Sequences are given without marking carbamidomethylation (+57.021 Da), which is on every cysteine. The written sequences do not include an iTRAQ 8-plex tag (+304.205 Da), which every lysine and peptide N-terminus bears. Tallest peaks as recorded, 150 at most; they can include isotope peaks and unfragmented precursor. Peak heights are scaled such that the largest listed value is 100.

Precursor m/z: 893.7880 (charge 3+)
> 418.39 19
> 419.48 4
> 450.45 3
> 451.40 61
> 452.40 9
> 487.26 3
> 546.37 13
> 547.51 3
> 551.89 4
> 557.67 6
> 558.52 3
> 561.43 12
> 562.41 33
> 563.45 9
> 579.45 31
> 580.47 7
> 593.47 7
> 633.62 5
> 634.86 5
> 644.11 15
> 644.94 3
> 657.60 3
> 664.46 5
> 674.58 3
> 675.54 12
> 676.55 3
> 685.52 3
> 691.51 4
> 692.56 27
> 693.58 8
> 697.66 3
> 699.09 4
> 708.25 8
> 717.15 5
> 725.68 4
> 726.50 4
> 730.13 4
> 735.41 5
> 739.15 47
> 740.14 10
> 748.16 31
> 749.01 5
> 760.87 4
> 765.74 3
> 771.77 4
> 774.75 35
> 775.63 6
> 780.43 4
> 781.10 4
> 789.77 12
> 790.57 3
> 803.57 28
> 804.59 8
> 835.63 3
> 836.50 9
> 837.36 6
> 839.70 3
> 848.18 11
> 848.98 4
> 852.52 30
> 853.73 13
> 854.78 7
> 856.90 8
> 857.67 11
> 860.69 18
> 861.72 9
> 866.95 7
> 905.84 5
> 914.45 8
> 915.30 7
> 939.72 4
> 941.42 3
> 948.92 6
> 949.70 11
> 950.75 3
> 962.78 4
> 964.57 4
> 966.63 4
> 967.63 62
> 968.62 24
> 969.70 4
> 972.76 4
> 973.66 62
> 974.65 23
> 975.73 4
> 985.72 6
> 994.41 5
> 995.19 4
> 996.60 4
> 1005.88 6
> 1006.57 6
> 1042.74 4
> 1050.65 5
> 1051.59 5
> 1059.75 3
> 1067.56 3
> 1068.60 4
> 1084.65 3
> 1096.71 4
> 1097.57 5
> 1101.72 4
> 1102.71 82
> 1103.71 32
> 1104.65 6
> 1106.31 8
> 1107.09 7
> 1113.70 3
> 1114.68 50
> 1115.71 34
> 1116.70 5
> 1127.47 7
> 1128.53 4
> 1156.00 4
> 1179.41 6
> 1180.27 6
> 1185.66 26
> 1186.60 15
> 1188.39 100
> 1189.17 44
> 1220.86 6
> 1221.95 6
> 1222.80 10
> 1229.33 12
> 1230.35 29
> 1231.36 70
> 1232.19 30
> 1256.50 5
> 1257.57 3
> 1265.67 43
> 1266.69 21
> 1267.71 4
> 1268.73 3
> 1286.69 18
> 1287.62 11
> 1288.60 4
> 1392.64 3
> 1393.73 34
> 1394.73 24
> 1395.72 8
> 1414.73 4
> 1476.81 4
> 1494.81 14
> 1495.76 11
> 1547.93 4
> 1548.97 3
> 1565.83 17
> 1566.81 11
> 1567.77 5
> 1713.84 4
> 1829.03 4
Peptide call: IQEQGIEYQTAM(ox)DCLQK
Chance of being right: 99%
Calculated mass: 2678.3505 Da; Backbone bonds with an ion: 15 of 16; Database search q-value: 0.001
Peaks accounted for: b1 (418.39) | b1 isotope (419.48) | y1 (451.40) | y1 isotope (452.40) | b2 (546.37) | b2 isotope (547.51) | y2-18 (561.43) | y2-17 (562.41) | y2-17 isotope (563.45) | y2 (579.45) | y2 isotope (580.47) | y8^2 (644.11) | b3 or y3-17 (675.54) | y3 (692.56) | y3 isotope (693.58) | y9^2 (708.25) | b10-18^2 (739.15) | b10^2 (748.16) | b11-18^2 (774.75) | y10^2 (789.77) | b4 (803.57) | b4 isotope (804.59) | b12-18^2 (848.18) | y4 (852.52) | b12^2 (856.90) | b5 (860.69) | b5 isotope (861.72) | b13^2 (914.45) | y5 (967.63) | y5 isotope (968.62) | b6 (973.66) | b6 isotope (974.65) | y15^2 (1067.56) | b7-18 (1084.65) | y6-17 (1097.57) | b7 (1102.71) | b7 isotope (1103.71) | b16-18^2 (1106.31) | y6 (1114.68) | y6 isotope (1115.71) | y7 (1185.66) | y7 isotope (1186.60) | b8 (1265.67) | b8 isotope (1266.69) | y8 (1286.69) | y8 isotope (1287.62) | b9 (1393.73) | b9 isotope (1394.73) | y9 (1414.73) | b10-18 (1476.81) | b10 (1494.81) | b10 isotope (1495.76) | b11-18 (1547.93) | b11-18 isotope (1548.97) | b11 (1565.83) | b11 isotope (1566.81)

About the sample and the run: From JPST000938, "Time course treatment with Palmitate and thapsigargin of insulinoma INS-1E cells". Source organism: Rattus rattus. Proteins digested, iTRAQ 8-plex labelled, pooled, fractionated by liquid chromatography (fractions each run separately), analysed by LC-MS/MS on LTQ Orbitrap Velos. Enzyme used for proteolysis: trypsin. Run on LTQ Orbitrap Velos, fragmented with CID. Fragment m/z values are accurate only to about 0.5.